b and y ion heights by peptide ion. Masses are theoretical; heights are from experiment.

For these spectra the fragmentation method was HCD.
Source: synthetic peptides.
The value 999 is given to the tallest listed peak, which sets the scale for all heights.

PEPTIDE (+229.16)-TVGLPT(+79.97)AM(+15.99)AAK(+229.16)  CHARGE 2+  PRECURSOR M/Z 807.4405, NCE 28
331.218 240 "b1"
376.276 320 "y1"
430.286 300 "b2"
447.313 130 "y2"
487.308 250 "b3"
507.748 30 "y7++"
518.350 130 "y3"
600.392 999 "b4"
665.385 60 "y4"
697.445 30 "b5"
736.422 350 "y5"
1014.489 140 "y7"
1096.531 20 "b8"
1184.595 40 "y9"
1238.605 40 "b10"

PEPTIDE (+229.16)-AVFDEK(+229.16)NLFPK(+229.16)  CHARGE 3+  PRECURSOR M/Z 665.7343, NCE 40
237.168 20 "y2++"
301.207 390 "b1"
376.276 230 "y1"
400.276 240 "b2"
473.328 999 "y2"
547.344 100 "b3"
574.839 70 "b6++"
602.895 50 "y6++"
620.397 160 "y3"
631.861 300 "b7++"
662.371 450 "b4"
667.416 160 "y7++"
688.403 180 "b8++"
724.929 30 "y8++"
733.481 70 "y4"
761.937 120 "b9++"
791.414 100 "b5"
798.464 60 "y9++"
847.524 70 "y5"
847.998 40 "y10++"
1262.714 50 "b7"
1375.799 20 "b8"

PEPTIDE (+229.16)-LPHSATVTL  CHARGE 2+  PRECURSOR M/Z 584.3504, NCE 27
132.102 14 "y1"
233.150 246 "y2"
332.218 27 "y3"
332.703 110 "b4++"
343.254 68 "b1"
368.221 287 "b5++"
418.745 999 "b6++"
433.266 14 "y4"
468.279 506 "b7++"
518.803 602 "b8++"
577.366 123 "b3"
664.398 41 "b4"
735.435 68 "b5"
825.446 14 "y8"
836.483 55 "b6"
935.551 68 "b7"

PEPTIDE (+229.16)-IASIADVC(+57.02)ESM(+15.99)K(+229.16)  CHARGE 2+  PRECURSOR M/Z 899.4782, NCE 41
343.254 909 "b1"
376.276 490 "y1"
414.291 719 "b2"
501.323 999 "b3"
610.343 30 "y3"
614.407 360 "b4"
685.445 260 "b5"
800.472 959 "b6"
899.540 260 "b7"
1059.571 110 "b8"
1188.613 70 "b9"
1275.645 30 "b10"

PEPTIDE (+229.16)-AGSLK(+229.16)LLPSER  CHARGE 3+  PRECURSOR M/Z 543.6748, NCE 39
175.119 999 "y1"
301.207 130 "b1"
304.162 40 "y2"
358.229 40 "b2"
391.194 20 "y3"
445.261 80 "b3"
458.305 559 "b5++"
488.246 300 "y4"
514.847 789 "b6++"
536.340 50 "y7++"
558.345 40 "b4"
571.389 749 "b7++"
592.882 30 "y8++"
601.330 80 "y5"
619.915 10 "b8++"
636.398 30 "y9++"
663.431 90 "b9++"
664.909 130 "y10++"
727.953 230 "b10++"
915.603 10 "b5"

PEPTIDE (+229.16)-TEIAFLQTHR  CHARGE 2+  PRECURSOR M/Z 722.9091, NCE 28
175.119 999 "y1"
312.178 140 "y2"
331.218 430 "b1"
413.226 100 "y3"
460.260 569 "b2"
541.284 140 "y4"
573.345 400 "b3"
644.382 380 "b4"
654.368 150 "y5"
791.450 260 "b5"
801.437 120 "y6"
872.474 430 "y7"
904.534 130 "b6"
985.558 400 "y8"
1032.593 190 "b7"
1114.600 210 "y9"
1133.640 200 "b8"
1270.699 330 "b9"

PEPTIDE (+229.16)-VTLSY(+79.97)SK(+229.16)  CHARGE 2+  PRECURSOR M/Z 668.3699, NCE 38
329.239 999 "b1"
376.276 310 "y1"
397.188 30 "y4++"
430.286 579 "b2"
463.308 270 "y2"
543.370 260 "b3"
630.402 170 "b4"
706.337 110 "y3"
793.369 270 "y4"
873.432 30 "b5"
906.453 150 "y5"
960.464 50 "b6"
1007.501 360 "y6"

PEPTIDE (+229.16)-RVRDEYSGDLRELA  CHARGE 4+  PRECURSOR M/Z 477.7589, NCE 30
203.139 80 "y2"
252.827 539 "b4+++"
295.842 360 "b5+++"
350.196 110 "b6+++"
378.738 170 "b4++"
379.207 210 "b7+++"
398.214 130 "b8+++"
436.556 979 "b9+++"
443.259 70 "b5++"
474.251 100 "b10+++"
488.283 180 "y4"
524.790 60 "b6++"
526.285 150 "b11+++"
568.307 90 "b7++"
569.299 999 "b12+++"
596.817 80 "b8++"
601.367 370 "y5"
606.994 460 "b13+++"
654.331 420 "b9++"
716.394 130 "y6"
773.415 170 "y7"
860.447 90 "y8"
1152.553 70 "y10"

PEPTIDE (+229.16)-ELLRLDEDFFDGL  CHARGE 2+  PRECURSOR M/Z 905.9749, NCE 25
189.123 20 "y2"
304.150 20 "y3"
359.213 30 "b1"
451.219 20 "y4"
472.297 10 "b2"
485.300 130 "b6++"
549.821 40 "b7++"
585.381 10 "b3"
598.287 20 "y5"
607.335 350 "b8++"
680.869 70 "b9++"
741.482 10 "b4"
754.403 120 "b10++"
811.917 999 "b11++"
840.428 150 "b12++"
842.357 20 "y7"
969.593 40 "b6"
1213.663 20 "b8"
1360.731 20 "b9"
1452.737 20 "y12"
1507.799 20 "b10"

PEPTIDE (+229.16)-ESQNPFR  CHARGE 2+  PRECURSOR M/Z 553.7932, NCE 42
175.119 929 "y1"
322.187 20 "y2"
359.213 380 "b1"
419.240 310 "y3"
446.245 240 "b2"
533.283 90 "y4"
574.303 649 "b3"
661.342 150 "y5"
688.346 999 "b4"
748.374 320 "y6"
785.399 50 "b5"

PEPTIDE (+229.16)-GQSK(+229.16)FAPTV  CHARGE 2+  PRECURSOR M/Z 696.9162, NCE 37
219.134 70 "y2"
287.192 60 "b1"
316.187 190 "y3"
387.224 10 "y4"
415.250 60 "b2"
430.274 150 "b4++"
502.282 40 "b3"
503.808 490 "b5++"
539.326 999 "b6++"
587.853 60 "b7++"
638.377 180 "b8++"
859.540 50 "b4"
891.550 40 "y6"
978.582 60 "y7"
1006.609 80 "b5"
1077.646 80 "b6"
1106.641 10 "y8"

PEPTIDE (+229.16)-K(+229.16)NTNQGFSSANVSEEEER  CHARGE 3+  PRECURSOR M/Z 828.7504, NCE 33
175.119 440 "y1"
294.218 60 "b1++"
304.162 579 "y2"
351.239 100 "b2++"
401.763 190 "b3++"
433.204 200 "y3"
458.784 500 "b4++"
522.814 819 "b5++"
551.324 999 "b6++"
562.247 280 "y4"
587.428 70 "b1"
624.859 949 "b7++"
668.375 689 "b8++"
691.289 100 "y5"
692.305 30 "y12++"
701.471 70 "b2"
711.891 410 "b9++"
747.409 460 "b10++"
778.321 679 "y6"
784.845 30 "y14++"
804.431 959 "b11++"
853.965 430 "b12++"
877.390 230 "y7"
897.481 100 "b13++"
916.562 130 "b4"
962.002 140 "b14++"
991.433 360 "y8"
1026.524 140 "b15++"
1044.620 70 "b5"
1062.470 280 "y9"
1091.045 150 "b16++"
1101.642 40 "b6"
1149.502 310 "y10"
1155.566 190 "b17++"
1236.534 460 "y11"
1248.710 30 "b7"
1383.602 100 "y12"
1440.624 180 "y13"

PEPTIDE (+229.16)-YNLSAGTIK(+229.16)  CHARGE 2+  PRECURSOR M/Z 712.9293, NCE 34
376.276 999 "y1"
393.234 689 "b1"
489.360 270 "y2"
507.276 569 "b2"
590.407 120 "y3"
620.361 400 "b3"
647.429 370 "y4"
707.393 410 "b4"
718.466 340 "y5"
778.430 230 "b5"
805.498 480 "y6"
835.451 130 "b6"
918.582 160 "y7"
936.499 240 "b7"
1032.625 280 "y8"
1049.583 130 "b8"

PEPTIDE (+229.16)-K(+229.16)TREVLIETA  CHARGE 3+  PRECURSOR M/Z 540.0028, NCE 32
191.103 360 "y2"
320.145 20 "y3"
422.792 10 "b3++"
487.313 40 "b4++"
536.848 90 "b5++"
593.390 539 "b6++"
649.932 450 "b7++"
714.453 999 "b8++"
764.977 90 "b9++"
1185.772 10 "b6"